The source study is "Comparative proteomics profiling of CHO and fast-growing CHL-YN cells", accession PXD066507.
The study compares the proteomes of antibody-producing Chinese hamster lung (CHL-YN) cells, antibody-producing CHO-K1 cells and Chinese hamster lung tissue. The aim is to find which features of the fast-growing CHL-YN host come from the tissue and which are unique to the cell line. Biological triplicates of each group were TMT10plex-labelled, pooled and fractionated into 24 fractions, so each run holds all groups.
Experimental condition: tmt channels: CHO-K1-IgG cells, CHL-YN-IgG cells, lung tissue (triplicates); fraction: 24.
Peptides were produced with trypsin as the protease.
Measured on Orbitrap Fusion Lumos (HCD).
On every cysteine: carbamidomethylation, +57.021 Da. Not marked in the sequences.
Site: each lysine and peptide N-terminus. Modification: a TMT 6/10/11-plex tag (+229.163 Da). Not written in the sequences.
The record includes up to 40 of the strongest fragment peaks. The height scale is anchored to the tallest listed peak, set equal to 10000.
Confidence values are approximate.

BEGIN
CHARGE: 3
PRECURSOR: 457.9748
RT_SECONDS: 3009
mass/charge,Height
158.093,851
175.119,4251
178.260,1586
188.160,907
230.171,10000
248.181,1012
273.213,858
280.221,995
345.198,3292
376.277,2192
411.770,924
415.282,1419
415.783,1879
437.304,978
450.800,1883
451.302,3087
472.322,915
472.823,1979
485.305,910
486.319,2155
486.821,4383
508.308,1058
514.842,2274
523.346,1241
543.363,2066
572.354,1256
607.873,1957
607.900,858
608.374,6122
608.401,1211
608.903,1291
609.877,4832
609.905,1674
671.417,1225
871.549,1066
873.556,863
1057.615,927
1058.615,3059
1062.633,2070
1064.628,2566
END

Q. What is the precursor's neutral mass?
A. That works out to 1370.903 Da: (m/z − 1.00728) × 3.

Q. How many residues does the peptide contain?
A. It contains 8 residues.

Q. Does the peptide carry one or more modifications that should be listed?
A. The answer is no.

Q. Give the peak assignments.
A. 175.119: y1 | 472.322: y4 | 543.363: y5 | 415.282: b3^2 | 450.800: b4^2 | 486.319: b5^2 | 158.093: y1-NH3 | 230.171: tag ion

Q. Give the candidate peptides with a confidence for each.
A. KLEAALIR
Confidence: 0.99

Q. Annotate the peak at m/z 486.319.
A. Assignment for m/z 486.319: b5^2, i.e. the first 5 residues (KLEAA), charge 2+.